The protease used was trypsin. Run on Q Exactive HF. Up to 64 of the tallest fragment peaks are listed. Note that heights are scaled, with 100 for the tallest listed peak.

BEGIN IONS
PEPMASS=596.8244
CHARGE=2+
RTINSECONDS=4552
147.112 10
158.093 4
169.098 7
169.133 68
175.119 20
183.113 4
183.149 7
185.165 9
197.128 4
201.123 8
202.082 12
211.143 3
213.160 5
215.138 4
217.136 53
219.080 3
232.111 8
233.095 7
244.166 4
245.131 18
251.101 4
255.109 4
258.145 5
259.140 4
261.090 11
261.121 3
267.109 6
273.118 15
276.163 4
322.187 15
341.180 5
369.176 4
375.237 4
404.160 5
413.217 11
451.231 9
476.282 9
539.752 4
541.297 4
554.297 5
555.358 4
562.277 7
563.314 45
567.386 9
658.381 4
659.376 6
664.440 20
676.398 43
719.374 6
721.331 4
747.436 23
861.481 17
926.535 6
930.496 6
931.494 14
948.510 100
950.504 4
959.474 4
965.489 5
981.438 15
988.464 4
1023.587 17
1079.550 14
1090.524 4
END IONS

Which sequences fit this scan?
LMSNALSTVTR, 0.99

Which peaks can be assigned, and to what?
mz,ion
158.09,y1-NH3
175.12,y1
183.11,int. LS-H2O
201.12,int. LS
202.08,int. SN
217.14,a2
219.08,int. MS
245.13,b2
255.11,int. SNA-H2O
259.14,y2-NH3
273.12,int. SNA
375.24,y3
404.16,int. MSNA
476.28,y4
563.31,y5
659.38,y6-NH3
676.40,y6
747.44,y7
861.48,y8
930.50,y9-H2O
948.51,y9
1079.55,y10

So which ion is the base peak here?
The ion observed at m/z 948.510 is y9. It represents the last 9 residues (SNALSTVTR), charge 1+.

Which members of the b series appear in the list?
b2.

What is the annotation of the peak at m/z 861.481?
m/z 861.481 corresponds to y8, i.e. the last 8 residues (NALSTVTR), charge 1+.